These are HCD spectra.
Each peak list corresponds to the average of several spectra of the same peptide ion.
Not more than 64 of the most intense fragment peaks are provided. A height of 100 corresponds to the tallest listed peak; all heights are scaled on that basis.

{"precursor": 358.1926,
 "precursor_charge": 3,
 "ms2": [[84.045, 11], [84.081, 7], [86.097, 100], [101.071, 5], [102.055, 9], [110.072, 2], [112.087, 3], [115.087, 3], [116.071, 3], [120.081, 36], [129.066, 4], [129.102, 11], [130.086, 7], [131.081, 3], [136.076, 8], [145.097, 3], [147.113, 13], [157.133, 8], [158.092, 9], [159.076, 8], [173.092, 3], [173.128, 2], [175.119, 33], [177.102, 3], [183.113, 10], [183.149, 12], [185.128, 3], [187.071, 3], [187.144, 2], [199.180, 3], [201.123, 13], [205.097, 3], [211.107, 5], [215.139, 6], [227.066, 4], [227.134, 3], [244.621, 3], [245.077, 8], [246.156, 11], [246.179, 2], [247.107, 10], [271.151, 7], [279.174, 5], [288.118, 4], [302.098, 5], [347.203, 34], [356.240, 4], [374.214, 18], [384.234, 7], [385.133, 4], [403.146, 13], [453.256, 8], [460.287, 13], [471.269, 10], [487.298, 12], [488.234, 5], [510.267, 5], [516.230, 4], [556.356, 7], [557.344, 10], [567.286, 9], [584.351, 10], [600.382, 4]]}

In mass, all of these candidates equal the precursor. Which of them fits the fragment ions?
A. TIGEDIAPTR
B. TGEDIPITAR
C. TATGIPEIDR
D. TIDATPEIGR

B: TGEDIPITAR.

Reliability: 0.99
What each peak is:
175.119 → y1 +R
246.156 → y2 +A
347.203 → y3 +T
460.287 → y4 +I
557.344 → y5 +P
279.174 → y5++
159.076 → b2 +TG
288.118 → b3 +E
403.146 → b4 +D
516.230 → b5 +I
158.092 → y1-NH3
385.133 → b4-H2O
131.081 → a2
488.234 → a5
145.097 → internal TA-CO
173.092 → internal TA
187.071 → internal GE
187.144 → internal IT-CO
215.139 → internal IT
227.066 → internal ED-H2O
245.077 → internal ED
302.098 → internal GED
84.045 → E-H2O immonium
86.097 → L/I immonium
102.055 → E immonium
112.087 → R-NH3 immonium